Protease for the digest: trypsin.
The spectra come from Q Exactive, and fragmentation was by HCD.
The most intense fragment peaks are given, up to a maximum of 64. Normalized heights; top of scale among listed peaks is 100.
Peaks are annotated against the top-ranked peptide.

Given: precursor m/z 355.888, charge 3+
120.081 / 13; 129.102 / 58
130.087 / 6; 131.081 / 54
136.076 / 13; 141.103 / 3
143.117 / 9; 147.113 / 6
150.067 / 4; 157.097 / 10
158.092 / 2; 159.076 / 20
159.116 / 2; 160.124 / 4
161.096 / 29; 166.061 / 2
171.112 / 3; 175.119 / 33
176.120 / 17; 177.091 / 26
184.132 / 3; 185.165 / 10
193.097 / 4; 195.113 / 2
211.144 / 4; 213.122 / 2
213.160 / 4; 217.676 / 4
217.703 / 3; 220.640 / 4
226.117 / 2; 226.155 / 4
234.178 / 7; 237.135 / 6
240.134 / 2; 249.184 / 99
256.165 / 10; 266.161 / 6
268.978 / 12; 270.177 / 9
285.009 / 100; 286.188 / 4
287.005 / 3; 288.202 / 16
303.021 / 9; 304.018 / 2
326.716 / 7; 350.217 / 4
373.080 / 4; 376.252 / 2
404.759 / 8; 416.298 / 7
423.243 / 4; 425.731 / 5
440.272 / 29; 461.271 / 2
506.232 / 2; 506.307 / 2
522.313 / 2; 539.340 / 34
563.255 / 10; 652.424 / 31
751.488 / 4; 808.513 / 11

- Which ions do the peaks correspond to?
  y1 at 175.12 | y3 at 440.27 | y3(2+) at 220.64 | y4 at 539.34 | y4(2+) at 270.18 | y5 at 652.42 | y5(2+) at 326.72 | y6 at 751.49 | y6(2+) at 376.25 | y7 at 808.51 | y7(2+) at 404.76 | b2 at 159.08 | y1-NH3 at 158.09 | y2-NH3 at 286.19 | y3-NH3 at 423.24 | y4-NH3 at 522.31 | b3-H2O at 240.13 | a2 at 131.08 | internal VGV at 256.17 | internal IVH at 350.22

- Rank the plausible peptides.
  SAVGVIVHKR
Est. probability: 99%
Alternatives: nothing close

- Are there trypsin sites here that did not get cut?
  It contains 1, located after K9.

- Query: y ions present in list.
  y1, y3, y4, y5, y6 and y7.

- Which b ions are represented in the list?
  b2.

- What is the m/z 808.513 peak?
  m/z 808.513: y7, the last 7 residues (GVIVHKR), charge 1+.